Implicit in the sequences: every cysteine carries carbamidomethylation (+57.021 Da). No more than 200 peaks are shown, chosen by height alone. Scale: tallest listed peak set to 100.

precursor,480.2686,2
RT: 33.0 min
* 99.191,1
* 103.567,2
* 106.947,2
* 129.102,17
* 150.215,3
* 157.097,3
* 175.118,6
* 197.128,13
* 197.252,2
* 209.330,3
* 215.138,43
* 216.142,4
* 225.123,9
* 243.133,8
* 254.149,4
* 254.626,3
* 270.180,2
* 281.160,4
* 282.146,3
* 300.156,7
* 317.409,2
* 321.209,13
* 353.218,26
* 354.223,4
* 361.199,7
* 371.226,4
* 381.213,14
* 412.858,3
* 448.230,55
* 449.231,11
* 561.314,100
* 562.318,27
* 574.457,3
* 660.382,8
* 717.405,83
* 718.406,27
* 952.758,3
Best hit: ELGVISWR
Assignment confidence: confident, 99%
Theoretical neutral mass: 958.5236 Da
Mass error: -1.0 ppm
Intensity explained: 83%
Protein's organism: Ferrimicrobium acidiphilum
Fragment ions:
m/z 129.102: int(GV-CO)
m/z 157.097: int(GV)
m/z 175.118: y1
m/z 215.138: a2
m/z 216.142: a2 13C
m/z 225.123: b2-H2O
m/z 243.133: b2
m/z 270.180: int(LGV)
m/z 281.160: y4++
m/z 282.146: b3-H2O
m/z 300.156: b3
m/z 361.199: y2
m/z 381.213: b4-H2O
m/z 448.230: y3
m/z 449.231: y3 13C
m/z 561.314: y4
m/z 562.318: y4 13C
m/z 660.382: y5
m/z 717.405: y6
m/z 718.406: y6 13C

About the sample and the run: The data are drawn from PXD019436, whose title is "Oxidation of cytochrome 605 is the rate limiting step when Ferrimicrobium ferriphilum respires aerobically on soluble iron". Origin (species): Ferrimicrobium acidiphilum DSM 19497. Conditions of this sample: strain: DSM 19497; material: cells. The digestion used trypsin. Mass spectrometer: Orbitrap Fusion. Fragmentation method: HCD.